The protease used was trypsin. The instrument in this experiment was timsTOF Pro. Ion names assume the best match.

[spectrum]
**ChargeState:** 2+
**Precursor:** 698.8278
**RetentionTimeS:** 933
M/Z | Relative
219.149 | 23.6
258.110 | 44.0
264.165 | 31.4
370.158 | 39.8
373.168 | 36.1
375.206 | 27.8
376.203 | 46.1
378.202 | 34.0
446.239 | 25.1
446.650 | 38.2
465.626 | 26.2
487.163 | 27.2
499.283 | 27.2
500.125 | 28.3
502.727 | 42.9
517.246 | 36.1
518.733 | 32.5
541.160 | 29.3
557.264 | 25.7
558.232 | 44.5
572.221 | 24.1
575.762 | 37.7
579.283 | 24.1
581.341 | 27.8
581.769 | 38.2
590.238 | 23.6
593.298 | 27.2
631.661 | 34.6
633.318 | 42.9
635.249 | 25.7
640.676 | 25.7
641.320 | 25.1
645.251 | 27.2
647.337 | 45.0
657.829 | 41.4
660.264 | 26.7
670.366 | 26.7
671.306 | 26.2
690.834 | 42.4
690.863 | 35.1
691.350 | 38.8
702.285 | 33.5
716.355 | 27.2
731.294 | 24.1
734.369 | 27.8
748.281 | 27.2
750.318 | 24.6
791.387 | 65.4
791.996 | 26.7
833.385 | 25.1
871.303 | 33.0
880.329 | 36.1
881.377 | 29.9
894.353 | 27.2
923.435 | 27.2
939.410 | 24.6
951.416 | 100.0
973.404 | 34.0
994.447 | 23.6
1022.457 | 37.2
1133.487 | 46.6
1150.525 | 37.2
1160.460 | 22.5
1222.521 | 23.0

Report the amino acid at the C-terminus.
Lysine, i.e. K.

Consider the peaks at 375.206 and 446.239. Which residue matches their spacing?
Subtraction gives 71.033, which matches the residue mass of alanine (A) (71.037).

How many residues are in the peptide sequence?
13 residues in total.

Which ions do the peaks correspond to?
219.15: a2; 375.21: b3; 446.24: b4; 502.73: y10-H2O^2+; 575.76: y11^2+; 647.34: y6; 716.36: y7-H2O; 734.37: y7; 750.32: b7; 791.39: y8; 951.42: y9; 1022.46: y10; 1133.49: y11-NH3; 1150.53: y11

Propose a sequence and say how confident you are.
  VFQAC(cam)GSPTQSSK: near certain, 99%